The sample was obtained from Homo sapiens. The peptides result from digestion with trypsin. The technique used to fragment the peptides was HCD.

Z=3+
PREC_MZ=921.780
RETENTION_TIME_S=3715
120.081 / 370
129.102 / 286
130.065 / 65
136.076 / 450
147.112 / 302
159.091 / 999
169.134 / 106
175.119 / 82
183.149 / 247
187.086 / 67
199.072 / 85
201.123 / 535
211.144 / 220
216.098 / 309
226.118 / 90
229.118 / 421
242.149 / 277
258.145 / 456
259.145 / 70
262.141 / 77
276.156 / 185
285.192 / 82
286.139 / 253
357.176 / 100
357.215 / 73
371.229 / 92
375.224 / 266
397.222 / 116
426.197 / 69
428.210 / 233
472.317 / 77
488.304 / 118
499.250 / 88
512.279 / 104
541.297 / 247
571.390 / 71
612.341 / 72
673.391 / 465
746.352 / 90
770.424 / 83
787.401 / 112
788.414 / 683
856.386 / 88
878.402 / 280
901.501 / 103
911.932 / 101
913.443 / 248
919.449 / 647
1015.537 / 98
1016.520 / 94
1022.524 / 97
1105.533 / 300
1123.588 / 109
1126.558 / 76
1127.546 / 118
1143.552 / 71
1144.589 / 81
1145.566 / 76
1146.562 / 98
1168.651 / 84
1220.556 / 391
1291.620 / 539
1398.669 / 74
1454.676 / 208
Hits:
#1 DLGAALADWPLWYADWMDGQLVEK 0.99
Modifications: none
Molecular formula: C129H183N29O37S
Theoretical neutral mass: 2762.3050 Da
Intensity explained: 72%
Bonds covered: 19 of 23
Taxon: Homo sapiens
Observed mass: 2762.318 Da
Residues the ladder does not order: D1-L2, D8-W9, P10-L11, G19-Q20
Matched peaks: 129.102 is y1-H2O; 136.076 is immonium Y; 147.112 is y1; 159.091 is immonium W; 183.149 is internal-PL-CO; 201.123 is a2; 211.144 is internal-PL; 229.118 is b2; 242.149 is internal-QL; 258.145 is a3; 276.156 is y2; 286.139 is b3; 357.176 is b4; 357.215 is y3-H2O; 375.224 is y3; 397.222 is internal-WPL; 428.210 is b5; 488.304 is y4; 541.297 is b6; 612.341 is b7; 673.391 is y6; 746.352 is internal-PLWYAD; 788.414 is y7; 913.443 is b9; 919.449 is y8; 1105.533 is y9; 1123.588 is b11; 1220.556 is y10; 1291.620 is y11; 1454.676 is y12